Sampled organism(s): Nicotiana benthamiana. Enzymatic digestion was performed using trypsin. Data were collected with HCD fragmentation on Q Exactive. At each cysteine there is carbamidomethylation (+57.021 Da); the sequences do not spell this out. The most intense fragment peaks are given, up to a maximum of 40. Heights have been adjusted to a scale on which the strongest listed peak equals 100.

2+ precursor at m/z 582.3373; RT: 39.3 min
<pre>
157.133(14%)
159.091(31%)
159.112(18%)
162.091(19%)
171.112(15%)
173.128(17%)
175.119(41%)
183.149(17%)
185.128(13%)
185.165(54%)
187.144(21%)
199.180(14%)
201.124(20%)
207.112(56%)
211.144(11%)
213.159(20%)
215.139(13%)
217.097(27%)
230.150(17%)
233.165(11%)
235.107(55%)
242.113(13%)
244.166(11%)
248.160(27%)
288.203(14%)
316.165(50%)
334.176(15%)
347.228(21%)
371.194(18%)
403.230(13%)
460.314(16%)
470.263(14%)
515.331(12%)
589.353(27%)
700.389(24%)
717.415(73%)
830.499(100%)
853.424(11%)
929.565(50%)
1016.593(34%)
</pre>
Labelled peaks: 830.499 y7; 717.415 y6; 207.112 a2; 235.107 b2; 185.165 internal-VI-CO; 929.565 y8; 316.165 b3-H2O; 1016.593 y9; 589.353 y5; 248.160 y2; 217.097 b2-H2O; 700.389 y6-NH3; 347.228 y3; 213.159 internal-VI; 201.124 internal-VT; 371.194 internal-IQE; 230.150 y2-H2O; 173.128 internal-VT-CO; 460.314 y4; 334.176 b3; 470.263 internal-VIQE
Shortlist:
- FSVIQELVTK [secure, 99%]
Modified residues: none
Formula: C54H90N12O16
Calculated mass: 1162.6598 Da
Intensity explained: 70%
Backbone bonds with an ion: 8 of 9
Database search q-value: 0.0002
Residues the ladder does not order: T9-K10